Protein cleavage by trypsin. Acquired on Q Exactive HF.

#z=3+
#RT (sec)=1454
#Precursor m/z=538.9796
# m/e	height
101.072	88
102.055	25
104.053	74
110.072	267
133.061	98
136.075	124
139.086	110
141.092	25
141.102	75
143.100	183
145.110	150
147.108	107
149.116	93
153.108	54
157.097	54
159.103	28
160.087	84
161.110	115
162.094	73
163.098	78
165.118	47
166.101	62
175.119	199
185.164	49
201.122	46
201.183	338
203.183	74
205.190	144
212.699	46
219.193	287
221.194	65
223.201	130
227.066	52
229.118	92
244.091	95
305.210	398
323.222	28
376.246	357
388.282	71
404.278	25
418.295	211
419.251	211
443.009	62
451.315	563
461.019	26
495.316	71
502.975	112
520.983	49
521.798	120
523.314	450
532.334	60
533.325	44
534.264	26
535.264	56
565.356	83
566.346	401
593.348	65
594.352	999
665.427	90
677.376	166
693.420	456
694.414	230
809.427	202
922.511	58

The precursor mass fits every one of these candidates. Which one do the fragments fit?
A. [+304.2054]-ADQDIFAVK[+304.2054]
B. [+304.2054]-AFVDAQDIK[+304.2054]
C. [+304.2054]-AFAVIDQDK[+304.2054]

The peptide is [+304.2054]-AFAVIDQDK[+304.2054] (C). In terms of matched b and y ions, the counts are 2 for A, 3 for B and 8 for C.

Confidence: 99%
Ion assignments:
451.315: y1 +K[+304.2054]
566.346: y2 +D
809.427: y4 +DQ
922.511: y5 +I
376.246: b1 +[+304.2054]-A
523.314: b2 +F
594.352: b3 +A
693.420: b4 +V
677.376: y3-NH3
495.316: a2
665.427: a4
201.122: int(ID-CO)
229.118: int(ID)
244.091: int(DQ)
101.072: immonium Q
305.210: cleaved tag